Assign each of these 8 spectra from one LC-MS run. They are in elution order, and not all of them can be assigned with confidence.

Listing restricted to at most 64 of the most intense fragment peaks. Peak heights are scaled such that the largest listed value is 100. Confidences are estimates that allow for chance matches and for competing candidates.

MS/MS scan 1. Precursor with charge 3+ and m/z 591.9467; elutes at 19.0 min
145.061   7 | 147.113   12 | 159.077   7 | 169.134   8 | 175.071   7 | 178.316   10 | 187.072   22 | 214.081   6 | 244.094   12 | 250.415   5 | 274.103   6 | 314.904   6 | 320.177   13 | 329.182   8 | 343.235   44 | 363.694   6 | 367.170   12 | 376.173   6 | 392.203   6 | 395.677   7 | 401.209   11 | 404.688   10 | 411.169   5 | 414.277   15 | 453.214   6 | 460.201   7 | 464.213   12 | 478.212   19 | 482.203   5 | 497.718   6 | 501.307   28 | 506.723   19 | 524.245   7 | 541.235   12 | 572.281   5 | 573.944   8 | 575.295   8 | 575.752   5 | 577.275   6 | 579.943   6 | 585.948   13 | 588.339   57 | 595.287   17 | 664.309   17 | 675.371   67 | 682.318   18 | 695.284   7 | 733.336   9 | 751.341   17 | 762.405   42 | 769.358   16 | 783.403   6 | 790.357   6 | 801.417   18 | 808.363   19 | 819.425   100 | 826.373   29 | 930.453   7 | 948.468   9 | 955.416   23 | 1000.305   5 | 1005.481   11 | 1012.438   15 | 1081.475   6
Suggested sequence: LN(+0.98)HSAASSGEGSSSSAPVK (confidence 95%)
Calculated monoisotopic mass: 1772.8177 Da; Error: +0.3 ppm; Matched intensity: 81%; Protein: BY PROTMAP: gi|472586035|gb|EMS23577.1| nuclear GTP-binding protein [Rhodosporidium toruloides NP11] gi|647395562|emb|CDR37075.1| RHTO0S02e10440g1_1 [Rhodosporidium toruloides] (FGENESH: predicted gene_1.121, A0A0K3C720); Location: 252-270
Peak assignments:
147.11	y1
343.24	y3
414.28	y4
501.31	y5
588.34	y6
675.37	y7
762.41	y8
819.43	y9
948.47	y10
1005.48	y11
453.21	b4
524.25	b5
595.29	b6
682.32	b7
769.36	b8
826.37	b9
955.42	b10
478.21	b10(2+)
1012.44	b11
506.72	b11(2+)
329.18	y7-H2O(2+)
801.42	y9-H2O
401.21	y9-H2O(2+)
930.45	y10-H2O
577.28	b6-H2O
664.31	b7-H2O
751.34	b8-H2O
376.17	b8-H2O(2+)
808.36	b9-H2O
404.69	b9-H2O(2+)
497.72	b11-H2O(2+)
541.24	b12-H2O(2+)
585.95	parent-H2O(3+)
145.06	internal SG
159.08	internal SA
175.07	internal SS
187.07	internal GE
244.09	internal GEG
274.10	internal SGE

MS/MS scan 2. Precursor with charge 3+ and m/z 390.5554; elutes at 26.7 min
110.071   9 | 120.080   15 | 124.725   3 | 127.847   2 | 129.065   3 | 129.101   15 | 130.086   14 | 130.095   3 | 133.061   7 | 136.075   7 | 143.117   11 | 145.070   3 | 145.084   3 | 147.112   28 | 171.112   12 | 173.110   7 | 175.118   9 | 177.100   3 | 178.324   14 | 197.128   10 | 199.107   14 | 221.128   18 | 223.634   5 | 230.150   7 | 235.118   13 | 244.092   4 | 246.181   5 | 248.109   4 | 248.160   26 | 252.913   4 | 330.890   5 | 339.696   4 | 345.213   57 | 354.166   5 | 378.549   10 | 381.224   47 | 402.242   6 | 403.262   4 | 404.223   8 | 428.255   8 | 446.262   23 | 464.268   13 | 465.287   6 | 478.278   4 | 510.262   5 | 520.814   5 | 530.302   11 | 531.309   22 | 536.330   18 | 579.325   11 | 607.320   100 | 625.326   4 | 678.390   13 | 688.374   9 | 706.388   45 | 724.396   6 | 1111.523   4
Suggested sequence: EIRPEVTPTK (confidence 99%)
Calculated monoisotopic mass: 1168.6452 Da; Error: -0.7 ppm; Matched intensity: 61%
Peak assignments:
147.11	y1
248.16	y2
345.21	y3
173.11	y3(2+)
446.26	y4
223.63	y4(2+)
464.27	y8(2+)
520.81	y9(2+)
625.33	b5
724.40	b6
129.10	y1-H2O
130.09	y1-NH3
230.15	y2-H2O
428.26	y4-H2O
381.22	b3-H2O
478.28	b4-H2O
607.32	b5-H2O
706.39	b6-H2O
404.22	b7-H2O(2+)
171.11	internal TP-CO
199.11	internal TP

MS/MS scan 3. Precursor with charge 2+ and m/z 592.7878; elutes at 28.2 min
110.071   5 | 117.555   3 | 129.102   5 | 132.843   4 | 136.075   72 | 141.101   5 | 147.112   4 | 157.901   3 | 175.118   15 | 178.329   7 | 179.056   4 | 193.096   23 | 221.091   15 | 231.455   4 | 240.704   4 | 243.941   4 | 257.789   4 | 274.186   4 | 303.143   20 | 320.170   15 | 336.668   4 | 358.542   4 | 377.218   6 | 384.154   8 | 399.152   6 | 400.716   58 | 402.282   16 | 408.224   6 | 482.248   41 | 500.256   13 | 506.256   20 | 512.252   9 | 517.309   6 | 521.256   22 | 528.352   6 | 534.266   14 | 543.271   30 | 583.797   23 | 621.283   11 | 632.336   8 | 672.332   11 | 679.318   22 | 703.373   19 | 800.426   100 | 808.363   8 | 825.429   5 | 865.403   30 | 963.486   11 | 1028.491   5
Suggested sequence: YRPFDETTR (confidence 99%)
Calculated monoisotopic mass: 1183.5622 Da; Error: -1.0 ppm; Matched intensity: 29%
Peak assignments:
175.12	y1
377.22	y3
506.26	y4
621.28	y5
865.40	y7
320.17	b2
679.32	b5
808.36	b6
303.14	b2-NH3
136.08	Imm-Y

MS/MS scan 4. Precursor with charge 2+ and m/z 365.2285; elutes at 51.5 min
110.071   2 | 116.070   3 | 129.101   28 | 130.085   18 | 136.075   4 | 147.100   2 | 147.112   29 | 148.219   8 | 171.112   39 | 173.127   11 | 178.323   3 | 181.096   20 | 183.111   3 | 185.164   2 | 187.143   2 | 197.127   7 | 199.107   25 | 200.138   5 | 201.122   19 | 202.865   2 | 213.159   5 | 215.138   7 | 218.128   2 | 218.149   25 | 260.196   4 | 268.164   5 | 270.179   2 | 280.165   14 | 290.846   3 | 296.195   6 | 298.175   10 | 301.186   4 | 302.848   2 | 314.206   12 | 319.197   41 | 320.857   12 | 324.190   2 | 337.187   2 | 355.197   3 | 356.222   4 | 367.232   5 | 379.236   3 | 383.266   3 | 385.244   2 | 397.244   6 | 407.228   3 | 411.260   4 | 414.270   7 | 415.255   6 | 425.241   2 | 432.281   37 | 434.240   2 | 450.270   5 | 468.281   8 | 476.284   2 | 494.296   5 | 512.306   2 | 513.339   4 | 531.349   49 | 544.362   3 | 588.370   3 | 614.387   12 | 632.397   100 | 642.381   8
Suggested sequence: PTVLTAK (confidence 99%)
Calculated monoisotopic mass: 728.4432 Da; Error: -1.1 ppm; Matched intensity: 82%
Peak assignments:
147.11	y1
218.15	y2
319.20	y3
432.28	y4
531.35	y5
632.40	y6
199.11	b2
298.18	b3
411.26	b4
512.31	b5
129.10	y1-H2O
130.09	y1-NH3
200.14	y2-H2O
201.12	y2-NH3
301.19	y3-H2O
414.27	y4-H2O
415.26	y4-NH3
513.34	y5-H2O
614.39	y6-H2O
181.10	b2-H2O
280.17	b3-H2O
494.30	b5-H2O
171.11	a2
270.18	a3
383.27	a4
356.22	parent-H2O(2+)
185.16	internal VL-CO
187.14	internal LT-CO
197.13	internal LT-H2O
213.16	internal VL
215.14	internal LT
296.20	internal TVL-H2O
314.21	internal TVL
385.24	internal VLTA

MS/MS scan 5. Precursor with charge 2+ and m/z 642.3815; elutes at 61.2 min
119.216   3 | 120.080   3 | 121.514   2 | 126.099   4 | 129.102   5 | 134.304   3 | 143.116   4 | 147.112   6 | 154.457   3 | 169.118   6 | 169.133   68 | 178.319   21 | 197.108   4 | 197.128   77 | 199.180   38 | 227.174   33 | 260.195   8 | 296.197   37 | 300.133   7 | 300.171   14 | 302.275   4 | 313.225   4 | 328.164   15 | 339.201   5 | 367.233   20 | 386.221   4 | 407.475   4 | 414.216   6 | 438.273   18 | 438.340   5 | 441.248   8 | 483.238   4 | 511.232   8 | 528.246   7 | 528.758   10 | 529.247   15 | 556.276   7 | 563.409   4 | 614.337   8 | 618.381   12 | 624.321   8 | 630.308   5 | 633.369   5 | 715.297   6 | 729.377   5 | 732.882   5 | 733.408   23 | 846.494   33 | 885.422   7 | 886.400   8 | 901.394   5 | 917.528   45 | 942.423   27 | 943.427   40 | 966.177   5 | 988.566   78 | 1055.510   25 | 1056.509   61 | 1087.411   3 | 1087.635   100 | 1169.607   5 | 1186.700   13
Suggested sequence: PVVAAIDSTAVLK (confidence 99%)
Calculated monoisotopic mass: 1282.7497 Da; Error: -0.9 ppm; Matched intensity: 53%; Protein: BY PROTMAP: gi|472584788|gb|EMS22363.1| UDP-glucose:glycoprotein glucosyltransferase [Rhodosporidium toruloides NP11] gi|647401077|emb|CDR47046.1| RHTO0S13e05138g1_1 [Rhodosporidium toruloides] (FGENESH: predicted gene_18.98, A0A0K3CW64); Location: 996-1008
Peak assignments:
147.11	y1
260.20	y2
618.38	y6
733.41	y7
846.49	y8
917.53	y9
988.57	y10
1087.64	y11
1186.70	y12
197.13	b2
296.20	b3
367.23	b4
438.27	b5
129.10	y1-H2O
169.13	a2

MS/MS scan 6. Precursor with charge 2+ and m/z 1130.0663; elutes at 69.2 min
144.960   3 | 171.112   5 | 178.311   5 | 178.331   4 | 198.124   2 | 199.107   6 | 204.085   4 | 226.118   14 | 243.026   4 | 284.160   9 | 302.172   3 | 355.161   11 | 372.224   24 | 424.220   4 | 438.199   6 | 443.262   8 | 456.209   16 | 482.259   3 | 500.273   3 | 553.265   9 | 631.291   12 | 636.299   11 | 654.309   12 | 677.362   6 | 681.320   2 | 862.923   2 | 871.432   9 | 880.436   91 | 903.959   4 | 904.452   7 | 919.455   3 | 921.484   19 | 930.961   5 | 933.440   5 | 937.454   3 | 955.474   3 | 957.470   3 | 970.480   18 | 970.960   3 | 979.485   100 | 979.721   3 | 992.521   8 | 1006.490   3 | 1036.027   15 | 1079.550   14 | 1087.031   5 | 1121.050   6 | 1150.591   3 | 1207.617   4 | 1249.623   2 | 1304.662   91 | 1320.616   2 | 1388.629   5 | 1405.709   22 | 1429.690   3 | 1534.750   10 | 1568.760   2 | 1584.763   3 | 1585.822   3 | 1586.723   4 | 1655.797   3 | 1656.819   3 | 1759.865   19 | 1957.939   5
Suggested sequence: TSIPTPQETPGASAPFSFAPQK (confidence 99%)
Calculated monoisotopic mass: 2258.1219 Da; Error: -1.7 ppm; Matched intensity: 82%
Peak assignments:
372.22	y3
443.26	y4
677.36	y6
921.48	y8
992.52	y9
1079.55	y10
1150.59	y11
1207.62	y12
1304.66	y13
1405.71	y14
1534.75	y15
1759.87	y17
880.44	y17(2+)
930.96	y18(2+)
979.49	y19(2+)
1036.03	y20(2+)
302.17	b3
500.27	b5
955.47	b9
904.45	y8-NH3
871.43	y17-H2O(2+)
970.48	y19-H2O(2+)
284.16	b3-H2O
482.26	b5-H2O
937.45	b9-H2O
171.11	internal PT-CO
198.12	internal PQ-CO
199.11	internal PT
226.12	internal PQ
355.16	internal PQE
424.22	internal PTPQ
456.21	internal TPQE
553.27	internal PTPQE
654.31	internal PTPQET

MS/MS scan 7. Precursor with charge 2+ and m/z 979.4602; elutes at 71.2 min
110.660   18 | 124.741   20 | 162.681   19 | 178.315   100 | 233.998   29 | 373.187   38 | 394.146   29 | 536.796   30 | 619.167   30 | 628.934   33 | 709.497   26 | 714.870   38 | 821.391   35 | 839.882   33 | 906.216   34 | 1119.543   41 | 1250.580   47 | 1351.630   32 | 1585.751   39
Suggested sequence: PFQYATMTDVQAEVMAR (confidence 90%)
Calculated monoisotopic mass: 1956.9074 Da; Error: -0.8 ppm; Matched intensity: 23%
Peak assignments:
1119.54	y10
1250.58	y11
1351.63	y12
373.19	b3

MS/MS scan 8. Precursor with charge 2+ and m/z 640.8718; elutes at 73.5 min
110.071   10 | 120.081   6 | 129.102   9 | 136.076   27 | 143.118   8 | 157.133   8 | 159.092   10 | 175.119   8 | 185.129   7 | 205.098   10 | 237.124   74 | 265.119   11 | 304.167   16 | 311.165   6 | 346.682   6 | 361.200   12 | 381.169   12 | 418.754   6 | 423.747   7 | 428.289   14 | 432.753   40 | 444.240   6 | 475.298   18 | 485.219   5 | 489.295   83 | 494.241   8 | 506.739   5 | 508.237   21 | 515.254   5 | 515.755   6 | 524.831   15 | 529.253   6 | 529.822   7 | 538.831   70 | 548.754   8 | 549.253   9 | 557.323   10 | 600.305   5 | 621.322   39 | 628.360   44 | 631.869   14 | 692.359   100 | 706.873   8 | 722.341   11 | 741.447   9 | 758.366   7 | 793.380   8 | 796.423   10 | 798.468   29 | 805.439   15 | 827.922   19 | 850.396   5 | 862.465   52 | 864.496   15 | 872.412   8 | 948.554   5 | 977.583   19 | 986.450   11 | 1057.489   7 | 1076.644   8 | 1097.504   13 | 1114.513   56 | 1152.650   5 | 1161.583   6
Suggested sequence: KPTSLLSHLVW (confidence 30%) / none of these (confidence 70%)
Peak assignments:
205.10	y1
304.17	y2
1152.65	y10
864.50	b8
432.75	b8(2+)
977.58	b9
489.30	b9(2+)
1076.64	b10
538.83	b10(2+)
423.75	b8-H2O(2+)
529.82	b10-H2O(2+)
631.87	parent-H2O(2+)
110.07	Imm-H
159.09	Imm-W

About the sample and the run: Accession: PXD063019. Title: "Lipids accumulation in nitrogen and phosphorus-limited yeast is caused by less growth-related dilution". Organisms in this study: Yarrowia lipolytica and Rhodotorula toruloides. Sample details: strain: IFO0880; material: cells; method: label-free data-dependent acquisition, Orbitrap Fusion Lumos. Proteins were proteolysed with trypsin. For these spectra the fragmentation method was HCD.